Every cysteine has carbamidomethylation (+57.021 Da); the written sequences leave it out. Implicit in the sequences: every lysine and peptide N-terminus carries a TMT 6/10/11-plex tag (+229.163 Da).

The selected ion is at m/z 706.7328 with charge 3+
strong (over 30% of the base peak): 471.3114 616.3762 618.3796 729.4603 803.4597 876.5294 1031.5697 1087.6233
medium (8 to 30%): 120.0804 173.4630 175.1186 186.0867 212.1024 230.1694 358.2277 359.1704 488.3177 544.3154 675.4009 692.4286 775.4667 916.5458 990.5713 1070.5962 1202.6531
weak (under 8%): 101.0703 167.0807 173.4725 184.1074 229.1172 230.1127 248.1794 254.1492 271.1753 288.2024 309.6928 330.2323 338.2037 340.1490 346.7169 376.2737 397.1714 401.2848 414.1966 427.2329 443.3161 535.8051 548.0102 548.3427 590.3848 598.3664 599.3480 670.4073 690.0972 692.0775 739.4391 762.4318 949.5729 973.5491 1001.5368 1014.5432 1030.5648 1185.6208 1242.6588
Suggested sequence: QLFGQLDPNFIQSLLR
Chance of being right: 99%
PTMs: only the fixed ones
Theoretical neutral mass: 2117.1836 Da
Precursor error: -3.3 ppm
Explained intensity: 87%
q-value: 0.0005
From protein: RNA polymerase II-associated protein RBA50 (CTHT_0017290, G0S2H9)
Neutral mass: 2117.177 Da
Residues the ladder does not order: none
Fragment assignments: 101.0703 -> Imm-Q, 120.0804 -> Imm-F, 175.1186 -> y(1), 184.1074 -> internal PN-CO, 186.0867 -> internal GQ, 212.1024 -> internal PN, 229.1172 -> internal LD, 230.1694 -> tag ion, 271.1753 -> y(2)-NH3, 288.2024 -> y(2), 330.2323 -> a(1), 358.2277 -> b(1), 359.1704 -> internal PNF, 401.2848 -> y(3), 414.1966 -> internal GQLD, 443.3161 -> a(2), 471.3114 -> b(2), 488.3177 -> y(4), 535.8051 -> y(9)-NH3²⁺, 544.3154 -> y(9)²⁺, 590.3848 -> a(3), 598.3664 -> y(5)-H2O, 599.3480 -> y(5)-NH3, 616.3762 -> y(5), 618.3796 -> b(3), 675.4009 -> b(4), 729.4603 -> y(6), 775.4667 -> a(5), 803.4597 -> b(5), 876.5294 -> y(7), 916.5458 -> b(6), 973.5491 -> y(8)-NH3, 990.5713 -> y(8), 1014.5432 -> b(7)-NH3, 1031.5697 -> b(7), 1070.5962 -> y(9)-NH3, 1087.6233 -> y(9), 1185.6208 -> y(10)-NH3, 1202.6531 -> y(10), 1242.6588 -> b(9)

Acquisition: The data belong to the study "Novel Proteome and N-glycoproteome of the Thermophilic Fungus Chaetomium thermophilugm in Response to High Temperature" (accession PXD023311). Organism(s): Thermochaetoides thermophila. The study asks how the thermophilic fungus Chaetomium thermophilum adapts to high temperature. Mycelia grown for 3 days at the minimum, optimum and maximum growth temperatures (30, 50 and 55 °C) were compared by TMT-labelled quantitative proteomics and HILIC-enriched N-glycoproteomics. Experimental condition: strain: CGMCC 3.17990; material: mycelium; medium: CCM medium; time: 3 days growth; temperature: 30, 50 and 55 °C mixed in one TMT set; fraction: 16. Digestion of the proteins employed trypsin. Instrument: Q Exactive Plus (fragmentation by HCD).